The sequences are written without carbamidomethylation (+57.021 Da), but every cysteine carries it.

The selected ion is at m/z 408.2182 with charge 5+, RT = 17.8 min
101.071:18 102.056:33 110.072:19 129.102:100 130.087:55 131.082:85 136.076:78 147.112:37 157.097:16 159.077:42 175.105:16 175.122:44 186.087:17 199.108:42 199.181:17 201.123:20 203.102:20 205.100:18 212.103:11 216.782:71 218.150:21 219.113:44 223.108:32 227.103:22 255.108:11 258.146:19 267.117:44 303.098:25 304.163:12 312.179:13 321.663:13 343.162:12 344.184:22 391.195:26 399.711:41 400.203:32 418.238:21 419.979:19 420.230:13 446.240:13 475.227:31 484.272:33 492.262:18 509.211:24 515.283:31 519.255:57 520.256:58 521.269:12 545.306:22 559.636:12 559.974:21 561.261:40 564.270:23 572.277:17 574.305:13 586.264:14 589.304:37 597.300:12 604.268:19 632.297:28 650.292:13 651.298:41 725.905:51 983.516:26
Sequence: SATTPEPNKKPENKPAEAK
Chance of being right: 90%
Other candidates: none found
Mods: none
Theoretical neutral mass: 2036.0538 Da
Error: +0.4 ppm
Intensity explained: 33%
Source protein: Gamma-aminobutyric acid receptor subunit alpha-2 (GABRA2, P47869)
Organism: Homo sapiens
Stretches of unproven order: S1-A2, P5-E6, P7-K10, P11-K14, P15-E17
Ions assigned:
101.071 18 ?
102.056 33 imm(E)
110.072 19 ?
129.102 100 y1-18
130.087 55 y1-17
131.082 85 a2
136.076 78 ?
147.112 37 y1
157.097 16 ?
159.077 42 b2
175.105 16 ?
175.122 44 ?
186.087 17 ?
199.108 42 ?
199.181 17 ?
201.123 20 y2-17
203.102 20 ?
205.100 18 ?
212.103 11 ?
216.782 71 ?
218.150 21 y2
219.113 44 ?
223.108 32 ?
227.103 22 ?
255.108 11 ?
258.146 19 y5^2
267.117 44 ?
303.098 25 ?
304.163 12 ?
312.179 13 ?
321.663 13 ?
343.162 12 b4-18
344.184 22 ?
391.195 26 ?
399.711 41 ?
400.203 32 ?
418.238 21 ?
419.979 19 ?
420.230 13 ?
446.240 13 ?
475.227 31 ?
484.272 33 y13^3
492.262 18 y9^2
509.211 24 ?
515.283 31 y5
519.255 57 ?
520.256 58 ?
521.269 12 ?
545.306 22 ?
559.636 12 y15^3
559.974 21 y15^3+i
561.261 40 ?
564.270 23 ?
572.277 17 ?
574.305 13 ?
586.264 14 ?
589.304 37 ?
597.300 12 ?
604.268 19 ?
632.297 28 ?
650.292 13 ?
651.298 41 ?
725.905 51 y13^2
983.516 26 y9

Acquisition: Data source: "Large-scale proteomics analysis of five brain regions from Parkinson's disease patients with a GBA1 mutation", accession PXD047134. The sample analysed here came from Homo sapiens. Conditions of this sample: material: brain tissue; clinical group: idiopathic Parkinson's disease. Proteins were subjected to digestion with trypsin. The instrument in this experiment was Q Exactive HF; ions were fragmented by HCD.